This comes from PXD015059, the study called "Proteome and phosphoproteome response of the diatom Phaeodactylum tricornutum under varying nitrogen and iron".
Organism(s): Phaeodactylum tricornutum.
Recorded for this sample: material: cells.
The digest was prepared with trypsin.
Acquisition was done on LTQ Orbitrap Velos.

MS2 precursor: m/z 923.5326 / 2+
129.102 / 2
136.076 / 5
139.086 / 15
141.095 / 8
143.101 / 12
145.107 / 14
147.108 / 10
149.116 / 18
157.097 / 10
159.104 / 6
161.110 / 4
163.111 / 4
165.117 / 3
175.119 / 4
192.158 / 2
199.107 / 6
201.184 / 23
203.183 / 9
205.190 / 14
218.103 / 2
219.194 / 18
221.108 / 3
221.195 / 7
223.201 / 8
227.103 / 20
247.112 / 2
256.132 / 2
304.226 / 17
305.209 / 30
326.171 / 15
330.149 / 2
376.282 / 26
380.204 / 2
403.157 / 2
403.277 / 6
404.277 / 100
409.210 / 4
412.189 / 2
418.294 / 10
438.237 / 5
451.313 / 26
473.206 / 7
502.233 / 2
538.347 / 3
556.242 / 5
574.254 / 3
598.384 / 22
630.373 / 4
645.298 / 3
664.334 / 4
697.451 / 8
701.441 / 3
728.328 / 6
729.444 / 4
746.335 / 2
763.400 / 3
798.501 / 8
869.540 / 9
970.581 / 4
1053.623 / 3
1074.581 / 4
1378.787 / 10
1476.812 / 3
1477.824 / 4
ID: (itraq8)-VPEVM(ox)TATVFK(itraq8)
Estimated confidence: 99%
Molecular formula: C70[13C]14H140N18[15N]2O23S | Calculated mass: 1845.0531 Da | Error: -1.3 ppm | Explained intensity: 47% | Bond coverage: 9 of 10 | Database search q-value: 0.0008 | Source protein: Aconitate hydratase B (PHATRDRAFT_26290, B7FUR4) | Residues: 268-278 | Observed mass: 1845.051 Da | Stretches of unproven order: P2-E3
Matched peaks: 305.209 [tag ion] | 326.171 [int PEV] | 376.282 [a1] | 404.277 [b1] | 451.313 [y1] | 473.206 [int PEVM(ox)] | 574.254 [int PEVM(ox)T] | 598.384 [y2] | 630.373 [b3] | 697.451 [y3] | 701.441 [a4] | 729.444 [b4] | 798.501 [y4] | 869.540 [y5] | 970.581 [y6] | 1053.623 [y7-CH4SO] | 1378.787 [y10-CH4SO]